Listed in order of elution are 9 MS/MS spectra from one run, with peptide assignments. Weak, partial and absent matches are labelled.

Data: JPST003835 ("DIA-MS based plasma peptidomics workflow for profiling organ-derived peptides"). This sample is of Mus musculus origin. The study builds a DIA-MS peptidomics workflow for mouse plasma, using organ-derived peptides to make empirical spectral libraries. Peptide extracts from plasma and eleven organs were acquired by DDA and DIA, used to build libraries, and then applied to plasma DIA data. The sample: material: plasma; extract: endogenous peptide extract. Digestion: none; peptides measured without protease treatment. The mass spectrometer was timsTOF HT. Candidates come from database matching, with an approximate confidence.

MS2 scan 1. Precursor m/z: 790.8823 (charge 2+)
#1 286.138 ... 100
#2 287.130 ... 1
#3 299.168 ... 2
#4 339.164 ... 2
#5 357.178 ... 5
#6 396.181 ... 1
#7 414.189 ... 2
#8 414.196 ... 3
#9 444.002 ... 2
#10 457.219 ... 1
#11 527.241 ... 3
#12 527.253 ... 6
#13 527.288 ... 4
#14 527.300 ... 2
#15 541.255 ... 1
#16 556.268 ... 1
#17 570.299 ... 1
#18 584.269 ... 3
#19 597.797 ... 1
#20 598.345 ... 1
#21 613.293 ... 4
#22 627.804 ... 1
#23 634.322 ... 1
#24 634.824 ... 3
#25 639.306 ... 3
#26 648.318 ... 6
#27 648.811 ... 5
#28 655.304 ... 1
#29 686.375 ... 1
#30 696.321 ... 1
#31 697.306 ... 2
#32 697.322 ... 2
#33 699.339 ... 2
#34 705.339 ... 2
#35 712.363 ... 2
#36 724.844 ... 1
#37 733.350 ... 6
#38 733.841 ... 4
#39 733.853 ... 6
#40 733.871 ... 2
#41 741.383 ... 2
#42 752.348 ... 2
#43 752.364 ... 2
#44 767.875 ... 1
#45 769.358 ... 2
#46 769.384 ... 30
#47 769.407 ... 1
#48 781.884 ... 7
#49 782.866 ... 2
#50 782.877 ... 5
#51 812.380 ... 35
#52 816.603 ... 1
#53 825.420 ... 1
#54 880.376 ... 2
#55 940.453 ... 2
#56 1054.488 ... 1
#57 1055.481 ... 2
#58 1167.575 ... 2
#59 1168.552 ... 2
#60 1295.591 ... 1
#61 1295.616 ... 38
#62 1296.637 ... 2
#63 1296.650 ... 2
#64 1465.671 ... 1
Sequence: SPTAGIGDEEHQQIV 90%
Molecular formula: C66H105N19O26
Mass error: +1.4 ppm
Order not shown by the fragments: S1-T3, G7-D8, E9-V15
Fragment matches: 286.138 [b3], 1295.616 [y12], 781.884 [prec-H2O(2+)], 648.318 [y12(2+)], 357.178 [b4], 527.288 [b6], 639.306 [y12-H2O(2+)], 414.196 [b5], 339.164 [b4-H2O], 699.339 [b8], 1167.575 [y10], 1054.488 [y9], 396.181 [b5-H2O]

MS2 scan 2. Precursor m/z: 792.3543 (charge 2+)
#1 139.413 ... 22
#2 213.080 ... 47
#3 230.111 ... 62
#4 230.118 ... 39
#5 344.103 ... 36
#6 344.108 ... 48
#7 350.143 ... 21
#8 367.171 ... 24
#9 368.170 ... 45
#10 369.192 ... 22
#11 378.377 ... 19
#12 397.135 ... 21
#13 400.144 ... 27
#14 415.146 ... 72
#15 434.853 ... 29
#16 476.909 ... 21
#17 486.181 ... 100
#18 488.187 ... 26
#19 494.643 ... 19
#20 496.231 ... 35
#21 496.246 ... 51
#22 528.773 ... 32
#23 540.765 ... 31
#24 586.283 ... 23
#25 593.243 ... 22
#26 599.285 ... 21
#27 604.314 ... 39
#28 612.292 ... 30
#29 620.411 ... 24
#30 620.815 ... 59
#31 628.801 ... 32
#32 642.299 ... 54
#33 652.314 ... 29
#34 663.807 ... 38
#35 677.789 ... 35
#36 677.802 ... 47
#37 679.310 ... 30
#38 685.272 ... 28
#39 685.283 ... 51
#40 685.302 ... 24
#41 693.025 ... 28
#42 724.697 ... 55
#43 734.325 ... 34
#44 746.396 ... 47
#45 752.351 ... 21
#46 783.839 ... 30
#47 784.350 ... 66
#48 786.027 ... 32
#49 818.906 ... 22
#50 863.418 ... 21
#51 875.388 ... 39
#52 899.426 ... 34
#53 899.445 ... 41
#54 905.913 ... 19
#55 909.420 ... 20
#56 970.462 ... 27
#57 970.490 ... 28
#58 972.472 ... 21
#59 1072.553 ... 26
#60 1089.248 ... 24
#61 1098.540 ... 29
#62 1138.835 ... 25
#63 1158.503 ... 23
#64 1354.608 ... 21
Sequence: (ac)-GEDAAQAEKFQHPN 99%
Molecular formula: C67H98N20O25
Mass error: -4.5 ppm
Order not shown by the fragments: G1-D3, E8-K9, F10-Q11, P13-N14
Fragment matches: 486.181 [b5], 415.146 [b4], 230.111 [y2], 620.815 [y11(2+)], 642.299 [y5], 685.283 [b7], 344.108 [b3], 677.802 [b12(2+)], 899.445 [y7], 734.325 [y13-NH3(2+)], 540.765 [y9-H2O(2+)], 612.292 [y11-NH3(2+)], 783.839 [prec-NH3(2+)], 1098.540 [y9], 970.462 [y8], 367.171 [y3], 350.143 [y3-NH3], 397.135 [b4-H2O], 1354.608 [b12]

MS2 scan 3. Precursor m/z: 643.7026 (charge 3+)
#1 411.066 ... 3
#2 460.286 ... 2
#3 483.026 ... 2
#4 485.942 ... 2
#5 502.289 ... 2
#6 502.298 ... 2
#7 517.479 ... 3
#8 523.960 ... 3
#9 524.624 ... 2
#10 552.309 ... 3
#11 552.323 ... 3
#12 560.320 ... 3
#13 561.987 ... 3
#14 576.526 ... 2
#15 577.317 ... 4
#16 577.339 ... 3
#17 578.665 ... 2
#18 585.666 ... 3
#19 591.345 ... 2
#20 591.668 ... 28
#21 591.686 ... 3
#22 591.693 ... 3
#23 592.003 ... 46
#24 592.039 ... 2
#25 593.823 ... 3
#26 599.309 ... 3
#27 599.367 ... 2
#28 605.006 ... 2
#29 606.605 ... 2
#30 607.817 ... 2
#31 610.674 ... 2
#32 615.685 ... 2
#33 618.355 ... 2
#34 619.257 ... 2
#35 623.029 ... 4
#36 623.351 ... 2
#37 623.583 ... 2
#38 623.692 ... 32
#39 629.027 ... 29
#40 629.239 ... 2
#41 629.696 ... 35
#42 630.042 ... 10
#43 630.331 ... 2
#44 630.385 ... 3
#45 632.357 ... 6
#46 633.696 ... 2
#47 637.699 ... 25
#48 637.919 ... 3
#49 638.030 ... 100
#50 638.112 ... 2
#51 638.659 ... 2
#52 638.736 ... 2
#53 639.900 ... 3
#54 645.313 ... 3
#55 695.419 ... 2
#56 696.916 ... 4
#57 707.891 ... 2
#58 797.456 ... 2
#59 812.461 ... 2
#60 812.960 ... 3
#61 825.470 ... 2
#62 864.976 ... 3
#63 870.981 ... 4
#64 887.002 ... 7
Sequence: VFINRERANNVLARTR 60% or none of these 40%
Fragment matches: 638.030 [prec-NH3(3+)], 637.699 [prec-H2O(3+)], 577.339 [y10-NH3(2+)], 523.960 [y13(3+)], 630.385 [b5], 599.309 [b10-NH3(2+)], 607.817 [b10(2+)], 812.461 [y7-NH3], 610.674 [y15(3+)], 599.367 [y5-NH3]

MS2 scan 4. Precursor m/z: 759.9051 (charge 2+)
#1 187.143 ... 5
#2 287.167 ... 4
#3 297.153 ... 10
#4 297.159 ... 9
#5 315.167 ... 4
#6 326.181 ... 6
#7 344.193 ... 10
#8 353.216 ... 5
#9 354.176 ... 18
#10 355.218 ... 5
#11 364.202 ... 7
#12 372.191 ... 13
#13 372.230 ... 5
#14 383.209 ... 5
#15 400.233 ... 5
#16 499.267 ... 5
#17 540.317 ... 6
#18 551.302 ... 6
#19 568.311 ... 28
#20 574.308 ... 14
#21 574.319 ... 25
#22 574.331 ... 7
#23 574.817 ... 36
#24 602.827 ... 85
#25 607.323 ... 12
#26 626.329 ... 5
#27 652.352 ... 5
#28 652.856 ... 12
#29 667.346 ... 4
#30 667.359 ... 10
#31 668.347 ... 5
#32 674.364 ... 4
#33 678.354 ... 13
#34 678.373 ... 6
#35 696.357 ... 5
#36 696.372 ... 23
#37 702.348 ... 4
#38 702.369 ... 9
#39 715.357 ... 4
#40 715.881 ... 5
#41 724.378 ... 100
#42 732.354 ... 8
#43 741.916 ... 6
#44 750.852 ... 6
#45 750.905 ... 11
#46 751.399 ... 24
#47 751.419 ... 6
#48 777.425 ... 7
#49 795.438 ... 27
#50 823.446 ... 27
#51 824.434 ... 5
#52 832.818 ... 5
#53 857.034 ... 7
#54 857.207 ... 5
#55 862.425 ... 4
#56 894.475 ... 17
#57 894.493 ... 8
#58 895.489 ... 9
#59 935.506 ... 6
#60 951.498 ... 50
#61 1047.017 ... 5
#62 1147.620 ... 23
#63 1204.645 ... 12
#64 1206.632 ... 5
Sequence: AGSVGPVGAVGPRGPSGP 99%
Molecular formula: C65H107N21O21
Mass error: +0.4 ppm
Order not shown by the fragments: A1-S3, P6-V7, P12-G17
Fragment matches: 724.378 [y8], 602.827 [y14(2+)], 951.498 [y11], 568.311 [b7], 795.438 [b10], 823.446 [y9], 574.319 [y13(2+)], 751.399 [prec-NH3(2+)], 1147.620 [y13], 696.372 [b9], 354.176 [b5-H2O], 894.475 [y10], 372.191 [b5], 678.354 [b9-H2O], 607.323 [b8-H2O], 1204.645 [y14], 750.905 [prec-H2O(2+)], 297.153 [b4-H2O], 344.193 [a5], 702.369 [b17(2+)], 777.425 [b10-H2O], 540.317 [a7], 652.352 [y15(2+)], 715.881 [y17-NH3(2+)], 667.346 [y7], 315.167 [b4]

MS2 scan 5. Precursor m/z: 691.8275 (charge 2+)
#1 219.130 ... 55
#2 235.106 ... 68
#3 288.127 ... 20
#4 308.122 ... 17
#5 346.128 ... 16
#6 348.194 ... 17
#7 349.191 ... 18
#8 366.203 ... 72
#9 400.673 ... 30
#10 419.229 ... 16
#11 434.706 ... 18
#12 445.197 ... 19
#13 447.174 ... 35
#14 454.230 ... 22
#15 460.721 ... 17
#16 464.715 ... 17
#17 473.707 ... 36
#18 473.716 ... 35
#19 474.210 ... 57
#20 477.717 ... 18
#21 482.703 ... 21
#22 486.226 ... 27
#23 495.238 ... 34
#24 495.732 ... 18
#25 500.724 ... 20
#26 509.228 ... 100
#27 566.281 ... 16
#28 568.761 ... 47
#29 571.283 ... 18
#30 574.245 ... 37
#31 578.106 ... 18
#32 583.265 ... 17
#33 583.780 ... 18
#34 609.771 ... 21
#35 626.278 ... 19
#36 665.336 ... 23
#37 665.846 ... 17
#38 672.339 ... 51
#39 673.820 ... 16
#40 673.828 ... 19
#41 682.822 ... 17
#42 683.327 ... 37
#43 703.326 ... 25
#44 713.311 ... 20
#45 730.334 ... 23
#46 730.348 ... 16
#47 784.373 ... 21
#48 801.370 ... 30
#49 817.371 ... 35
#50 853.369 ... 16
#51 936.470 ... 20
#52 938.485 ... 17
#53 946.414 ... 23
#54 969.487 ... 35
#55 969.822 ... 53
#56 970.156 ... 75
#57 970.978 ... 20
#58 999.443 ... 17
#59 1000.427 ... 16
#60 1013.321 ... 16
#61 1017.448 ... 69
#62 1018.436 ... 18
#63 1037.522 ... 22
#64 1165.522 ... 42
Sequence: SEETKQNEAFSL 99%
Molecular formula: C58H91N15O24
Mass error: +3.1 ppm
Order not shown by the fragments: S1-E2, K5-Q6
Fragment matches: 509.228 [b9(2+)], 366.203 [y3], 1017.448 [b9], 219.130 [y2], 574.245 [b10-NH3(2+)], 473.707 [b8(2+)], 817.371 [b7], 447.174 [b4], 400.673 [b7-NH3(2+)], 703.326 [b6], 946.414 [b8], 1037.522 [y9], 500.724 [b9-NH3(2+)], 936.470 [y8], 626.278 [b11(2+)], 583.780 [y10(2+)], 348.194 [y3-H2O], 682.822 [prec-H2O(2+)], 999.443 [b9-H2O], 419.229 [y4-H2O], 1000.427 [b9-NH3], 346.128 [b3], 566.281 [y5]

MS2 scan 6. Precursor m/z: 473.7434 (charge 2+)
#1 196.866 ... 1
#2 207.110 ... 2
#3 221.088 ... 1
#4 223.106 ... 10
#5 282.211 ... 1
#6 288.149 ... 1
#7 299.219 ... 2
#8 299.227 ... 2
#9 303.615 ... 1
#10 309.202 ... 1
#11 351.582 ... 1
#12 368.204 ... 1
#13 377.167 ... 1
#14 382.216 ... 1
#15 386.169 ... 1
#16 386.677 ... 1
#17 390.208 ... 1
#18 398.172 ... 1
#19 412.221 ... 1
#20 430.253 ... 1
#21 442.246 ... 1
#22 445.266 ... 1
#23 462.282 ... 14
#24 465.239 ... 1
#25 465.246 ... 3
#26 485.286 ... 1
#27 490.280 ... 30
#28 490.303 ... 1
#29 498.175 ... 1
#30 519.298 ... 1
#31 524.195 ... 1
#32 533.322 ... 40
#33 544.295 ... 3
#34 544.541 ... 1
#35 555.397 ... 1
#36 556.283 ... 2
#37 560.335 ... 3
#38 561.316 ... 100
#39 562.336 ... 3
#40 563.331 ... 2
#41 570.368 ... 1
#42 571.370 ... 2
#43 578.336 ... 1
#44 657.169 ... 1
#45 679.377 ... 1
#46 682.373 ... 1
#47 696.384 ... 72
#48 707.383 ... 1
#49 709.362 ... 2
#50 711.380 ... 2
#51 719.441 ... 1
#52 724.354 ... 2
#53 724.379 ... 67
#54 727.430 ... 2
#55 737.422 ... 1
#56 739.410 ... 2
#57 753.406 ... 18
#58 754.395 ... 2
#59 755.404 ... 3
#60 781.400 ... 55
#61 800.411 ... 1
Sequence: RGIYAYGF 95%
Molecular formula: C46H63N11O11
Mass error: +1.5 ppm
Order not shown by the fragments: R1-Y4
Fragment matches: 561.316 [b5], 696.384 [a6], 724.379 [b6], 781.400 [b7], 533.322 [a5], 490.280 [b4], 753.406 [a7], 462.282 [a4], 223.106 [y2], 544.295 [b5-NH3], 299.219 [a3], 309.202 [b3-H2O], 398.172 [internal-YAY], 386.169 [y3]

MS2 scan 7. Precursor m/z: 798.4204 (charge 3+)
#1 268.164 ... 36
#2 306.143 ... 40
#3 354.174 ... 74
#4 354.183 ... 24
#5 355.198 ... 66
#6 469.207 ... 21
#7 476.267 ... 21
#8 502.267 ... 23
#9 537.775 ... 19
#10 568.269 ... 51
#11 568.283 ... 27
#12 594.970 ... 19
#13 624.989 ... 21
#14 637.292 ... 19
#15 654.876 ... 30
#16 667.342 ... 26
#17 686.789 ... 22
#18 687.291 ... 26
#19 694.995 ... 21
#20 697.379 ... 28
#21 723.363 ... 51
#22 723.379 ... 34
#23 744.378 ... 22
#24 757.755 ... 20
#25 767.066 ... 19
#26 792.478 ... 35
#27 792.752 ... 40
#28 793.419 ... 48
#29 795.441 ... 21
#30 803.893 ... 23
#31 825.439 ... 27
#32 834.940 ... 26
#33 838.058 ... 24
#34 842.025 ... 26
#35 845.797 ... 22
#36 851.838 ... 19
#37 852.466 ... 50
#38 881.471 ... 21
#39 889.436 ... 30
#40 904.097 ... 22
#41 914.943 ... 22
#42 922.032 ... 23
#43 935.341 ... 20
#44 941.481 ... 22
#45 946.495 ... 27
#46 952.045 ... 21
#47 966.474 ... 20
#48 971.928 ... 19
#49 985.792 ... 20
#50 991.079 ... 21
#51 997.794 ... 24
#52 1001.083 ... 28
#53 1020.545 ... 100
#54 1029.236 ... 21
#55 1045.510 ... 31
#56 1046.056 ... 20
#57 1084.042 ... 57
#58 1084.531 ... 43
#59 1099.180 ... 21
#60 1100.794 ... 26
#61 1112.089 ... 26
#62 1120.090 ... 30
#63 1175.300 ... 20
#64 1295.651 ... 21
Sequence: IIFEEHTQSPIFVGKVVDPTH 50% or IIFEEHTQSPLFVGKVVDPTH 50%
The I/L forms fit the peaks equally well.
Fragment matches (best match): 1020.545 [b18(2+)], 354.174 [y3], 1084.042 [y19(2+)], 568.269 [y5], 852.466 [y8], 792.752 [prec-NH3(3+)], 654.876 [y12(2+)], 667.342 [y6], 469.207 [y4], 476.267 [y9(2+)], 881.471 [y16(2+)], 1295.651 [b11], 795.441 [y7]

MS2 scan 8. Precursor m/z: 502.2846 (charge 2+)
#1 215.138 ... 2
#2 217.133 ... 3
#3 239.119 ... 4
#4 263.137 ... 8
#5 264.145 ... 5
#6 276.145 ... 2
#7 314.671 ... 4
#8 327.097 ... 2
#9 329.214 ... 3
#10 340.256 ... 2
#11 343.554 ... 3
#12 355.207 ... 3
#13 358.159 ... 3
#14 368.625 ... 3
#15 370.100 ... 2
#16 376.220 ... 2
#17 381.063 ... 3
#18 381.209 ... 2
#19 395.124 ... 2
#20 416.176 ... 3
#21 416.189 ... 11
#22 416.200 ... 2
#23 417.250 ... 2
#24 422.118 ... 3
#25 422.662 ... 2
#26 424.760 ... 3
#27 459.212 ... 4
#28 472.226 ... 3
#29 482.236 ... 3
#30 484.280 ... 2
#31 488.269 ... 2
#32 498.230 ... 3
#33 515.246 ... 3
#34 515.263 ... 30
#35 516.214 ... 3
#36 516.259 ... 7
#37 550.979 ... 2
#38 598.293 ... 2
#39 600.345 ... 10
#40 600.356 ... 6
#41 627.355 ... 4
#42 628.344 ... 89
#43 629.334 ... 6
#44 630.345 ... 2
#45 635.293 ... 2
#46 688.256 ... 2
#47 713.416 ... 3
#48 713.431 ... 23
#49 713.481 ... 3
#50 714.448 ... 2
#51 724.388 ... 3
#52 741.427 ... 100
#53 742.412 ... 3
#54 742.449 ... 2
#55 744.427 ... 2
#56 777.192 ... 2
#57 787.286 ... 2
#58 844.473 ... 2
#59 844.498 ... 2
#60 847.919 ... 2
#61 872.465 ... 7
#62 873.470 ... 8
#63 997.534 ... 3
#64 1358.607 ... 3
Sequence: RGSDVIIML 98%
Molecular formula: C43H78N12O13S
Mass error: +1.4 ppm
Order not shown by the fragments: R1-D4
Fragment matches: 741.427 [b7], 628.344 [b6], 515.263 [b5], 713.431 [a7], 416.189 [b4], 600.345 [a6], 263.137 [y2], 872.465 [b8], 314.671 [b6(2+)], 498.230 [b5-NH3], 724.388 [b7-NH3], 844.473 [a8], 376.220 [y3]

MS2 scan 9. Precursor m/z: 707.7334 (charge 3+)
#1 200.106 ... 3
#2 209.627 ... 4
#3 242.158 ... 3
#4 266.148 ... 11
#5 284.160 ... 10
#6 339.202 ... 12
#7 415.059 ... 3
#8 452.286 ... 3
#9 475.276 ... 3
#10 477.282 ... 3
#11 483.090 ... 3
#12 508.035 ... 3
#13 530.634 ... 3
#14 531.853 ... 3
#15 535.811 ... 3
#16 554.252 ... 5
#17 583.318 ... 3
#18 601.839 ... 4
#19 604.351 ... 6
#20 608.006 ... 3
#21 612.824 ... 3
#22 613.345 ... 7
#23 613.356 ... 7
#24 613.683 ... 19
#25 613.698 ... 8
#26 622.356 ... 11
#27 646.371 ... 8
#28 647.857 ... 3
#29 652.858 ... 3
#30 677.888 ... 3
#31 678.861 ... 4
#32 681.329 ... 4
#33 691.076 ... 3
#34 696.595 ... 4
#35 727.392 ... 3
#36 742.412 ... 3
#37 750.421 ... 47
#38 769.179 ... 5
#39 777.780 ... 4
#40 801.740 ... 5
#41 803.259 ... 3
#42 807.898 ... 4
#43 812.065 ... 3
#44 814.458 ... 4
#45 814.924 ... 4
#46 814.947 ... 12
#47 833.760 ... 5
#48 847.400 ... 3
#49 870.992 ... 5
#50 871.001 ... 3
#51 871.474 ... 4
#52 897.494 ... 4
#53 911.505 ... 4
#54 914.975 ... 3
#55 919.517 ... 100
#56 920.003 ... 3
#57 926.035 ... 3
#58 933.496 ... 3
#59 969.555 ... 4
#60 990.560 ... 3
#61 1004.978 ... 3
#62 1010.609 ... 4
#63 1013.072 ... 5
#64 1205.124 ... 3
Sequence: PSVPLQPVTPLQLFEGRRS 90%
Molecular formula: C96H157N27O27
Mass error: +2.0 ppm
Order not shown by the fragments: P1-S2, P7-T9, P10-E15, R17-S19
Fragment matches: 919.517 [b9], 750.421 [y13(2+)], 339.202 [internal-PLQ], 622.356 [b6], 266.148 [b3-H2O], 284.160 [b3], 646.371 [y17(3+)], 613.345 [y16(3+)], 604.351 [b6-H2O], 870.992 [y15(2+)], 209.627 [y3(2+)], 601.839 [y10(2+)], 814.458 [y14(2+)], 452.286 [internal-PLQL], 475.276 [y4]